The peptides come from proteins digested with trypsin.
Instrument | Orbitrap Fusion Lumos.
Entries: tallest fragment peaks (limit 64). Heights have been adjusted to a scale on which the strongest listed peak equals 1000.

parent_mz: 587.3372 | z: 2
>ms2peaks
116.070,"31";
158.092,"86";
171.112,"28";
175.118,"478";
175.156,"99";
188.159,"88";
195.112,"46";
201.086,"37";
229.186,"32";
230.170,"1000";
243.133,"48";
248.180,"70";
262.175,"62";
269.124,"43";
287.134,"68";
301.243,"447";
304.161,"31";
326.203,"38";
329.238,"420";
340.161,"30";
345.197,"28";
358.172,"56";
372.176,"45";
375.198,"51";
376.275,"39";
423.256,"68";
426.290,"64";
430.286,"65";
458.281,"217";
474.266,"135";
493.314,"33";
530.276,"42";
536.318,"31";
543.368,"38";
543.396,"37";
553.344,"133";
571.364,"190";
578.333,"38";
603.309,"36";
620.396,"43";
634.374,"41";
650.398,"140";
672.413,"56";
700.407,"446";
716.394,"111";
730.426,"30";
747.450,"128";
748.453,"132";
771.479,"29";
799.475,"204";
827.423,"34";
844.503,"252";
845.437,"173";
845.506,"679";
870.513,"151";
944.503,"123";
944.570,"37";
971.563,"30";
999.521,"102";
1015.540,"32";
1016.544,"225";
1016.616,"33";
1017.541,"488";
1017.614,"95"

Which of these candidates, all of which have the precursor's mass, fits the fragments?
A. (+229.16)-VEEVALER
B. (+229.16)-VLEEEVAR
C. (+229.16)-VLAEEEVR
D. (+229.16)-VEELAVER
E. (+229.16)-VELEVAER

Result: E, (+229.16)-VELEVAER. b and y ions with a match: 7 for A, 7 for B, 3 for C, 9 for D and 13 for E.

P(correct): 99%
Identified fragments: 230.17 [cleaved tag]; 175.12 [y1]; 301.24 [a1]; 700.41 [b4]; 329.24 [b1]; 458.28 [b2]; 799.48 [b5]; 571.36 [b3]; 845.44 [y7]; 870.51 [b6]; 474.27 [y4]; 716.39 [y6]; 158.09 [y1-NH3]; 287.13 [y2-NH3]; 430.29 [a2]; 358.17 [y3-NH3]; 672.41 [a4]; 375.20 [y3]; 243.13 [int EL]; 372.18 [int ELE]; 543.37 [a3]; 578.33 [prec-H2O(2+)]; 201.09 [int AE]; 603.31 [y5]; 827.42 [y7-H2O]; 304.16 [y2]; 771.48 [a5]; 171.11 [int VA]